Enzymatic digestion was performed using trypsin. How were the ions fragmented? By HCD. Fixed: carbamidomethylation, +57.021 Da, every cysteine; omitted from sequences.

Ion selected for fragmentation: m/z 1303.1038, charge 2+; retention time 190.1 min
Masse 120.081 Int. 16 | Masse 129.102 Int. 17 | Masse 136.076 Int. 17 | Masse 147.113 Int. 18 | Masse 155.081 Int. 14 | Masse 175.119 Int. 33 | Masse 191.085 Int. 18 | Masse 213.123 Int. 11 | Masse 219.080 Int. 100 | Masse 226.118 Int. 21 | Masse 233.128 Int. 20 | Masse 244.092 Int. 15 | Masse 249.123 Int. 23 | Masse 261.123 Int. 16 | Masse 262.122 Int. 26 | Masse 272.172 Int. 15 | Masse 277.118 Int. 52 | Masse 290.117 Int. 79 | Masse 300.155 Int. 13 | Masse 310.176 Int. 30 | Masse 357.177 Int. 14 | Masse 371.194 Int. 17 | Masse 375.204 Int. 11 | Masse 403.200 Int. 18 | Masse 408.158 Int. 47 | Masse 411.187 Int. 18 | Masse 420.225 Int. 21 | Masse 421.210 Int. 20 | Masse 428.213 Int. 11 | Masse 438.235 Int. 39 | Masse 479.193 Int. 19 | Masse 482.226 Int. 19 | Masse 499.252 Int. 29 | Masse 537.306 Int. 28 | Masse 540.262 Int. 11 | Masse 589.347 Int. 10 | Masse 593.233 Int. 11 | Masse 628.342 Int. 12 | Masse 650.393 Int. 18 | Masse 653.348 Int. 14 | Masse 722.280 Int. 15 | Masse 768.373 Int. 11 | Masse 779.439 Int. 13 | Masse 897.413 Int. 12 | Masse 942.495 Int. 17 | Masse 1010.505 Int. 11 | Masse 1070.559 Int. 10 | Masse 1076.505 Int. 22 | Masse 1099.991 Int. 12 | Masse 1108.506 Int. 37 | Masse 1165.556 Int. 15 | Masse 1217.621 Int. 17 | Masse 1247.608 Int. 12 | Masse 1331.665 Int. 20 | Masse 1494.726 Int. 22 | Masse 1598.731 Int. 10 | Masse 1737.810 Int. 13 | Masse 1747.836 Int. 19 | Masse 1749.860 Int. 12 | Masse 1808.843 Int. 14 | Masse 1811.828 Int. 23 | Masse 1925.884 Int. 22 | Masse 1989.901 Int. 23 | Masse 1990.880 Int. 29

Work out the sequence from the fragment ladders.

Converting the precursor at m/z 1303.1038 (2+) to neutral mass gives 2604.193 Da.

y ladder (C-terminus first), start = water + proton (19.018):
y1 147.113: +128.095 = K
y2 310.176: +163.063 = Y
y3 438.235: +128.059 = Q
y4 537.306: +99.071 = V
y5 650.393: +113.087 = L/I
y6 779.439: +129.046 = E
y7 942.495: +163.056 = Y
y8 1070.559: +128.064 = Q
y9 1217.621: +147.062 = F
y10 1331.665: +114.044 = N
y11 1494.726: +163.061 = Y
y13 1737.810: +243.084 = possibly D + Q, or E + N, or G + W (order not shown)
y14 1808.843: +71.033 = A
Subtract the last y ion from the whole peptide (MH+): 796.36 = a gap of unknown composition

So far the sequence reads [796.36 Da]A[243.084 Da]YNFQYELVQYK, with masses in place of the unread parts. Any L could be I.

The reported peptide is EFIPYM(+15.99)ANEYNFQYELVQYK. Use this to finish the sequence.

The gap of 796.36 is EFIPYM(+15.99), calculated 796.347.
The gap of 243.084 is NE, calculated 243.086.
Whole peptide: calculated 2604.188 Da, measured 2604.193.

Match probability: 99%
Marked peaks: 120.081 = Imm-F, 129.102 = y1-H2O+, 136.076 = Imm-Y, 147.113 = y1+, 249.123 = a2+, 277.118 = b2+, 310.176 = y2+, 408.158 = int(PYM(+15.99)), 420.225 = y3-H2O+, 421.210 = y3-NH3+, 438.235 = y3+, 479.193 = int(PYM(+15.99)A), 537.306 = y4+, 650.393 = y5+, 722.280 = int(PYM(+15.99)ANE), 779.439 = y6+, 942.495 = y7+, 1070.559 = y8+, 1076.505 = y17-CH4SO++, 1099.991 = y17-NH3++, 1108.506 = y17++, 1217.621 = y9+, 1331.665 = y10+, 1494.726 = y11+, 1737.810 = y13+, 1808.843 = y14+